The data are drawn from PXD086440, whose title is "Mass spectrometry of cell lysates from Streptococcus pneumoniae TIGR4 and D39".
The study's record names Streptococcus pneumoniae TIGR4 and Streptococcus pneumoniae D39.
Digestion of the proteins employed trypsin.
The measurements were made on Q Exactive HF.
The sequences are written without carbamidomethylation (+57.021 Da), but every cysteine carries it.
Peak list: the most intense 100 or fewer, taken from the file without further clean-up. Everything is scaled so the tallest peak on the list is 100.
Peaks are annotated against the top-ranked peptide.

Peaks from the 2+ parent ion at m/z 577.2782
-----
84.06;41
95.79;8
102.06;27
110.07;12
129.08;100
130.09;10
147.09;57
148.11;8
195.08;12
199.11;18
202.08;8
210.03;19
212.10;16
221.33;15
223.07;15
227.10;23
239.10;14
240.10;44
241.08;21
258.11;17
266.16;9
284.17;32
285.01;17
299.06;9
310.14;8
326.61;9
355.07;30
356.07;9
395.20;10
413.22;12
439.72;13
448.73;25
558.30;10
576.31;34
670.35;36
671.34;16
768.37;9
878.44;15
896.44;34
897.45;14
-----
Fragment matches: a1 = 102.06, imm(H) = 110.07, y1-NH3 = 130.09, b2-H2O = 240.10, b2-NH3 = 241.08, b2 = 258.11, y2-H2O = 266.16, y2 = 284.17, y3-H2O = 395.20, y3 = 413.22, y8-H2O++ = 439.72, y8++ = 448.73, y6 = 670.35, y8-H2O = 878.44, y8 = 896.44, y8 M+1 = 897.45
ID: EQPETGVEHK (0.90)
PTMs: none | Monoisotopic mass: 1152.5411 Da | Precursor mass error: +0.6 ppm | Explained intensity: 40% | Cleavages seen: 4 of 9 | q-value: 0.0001 | Taxon: Streptococcus pneumoniae | Observed mass: 1152.542 Da | Residues whose order the peaks leave open: E1-Q2, P3-E4, T5-V7, H9-K10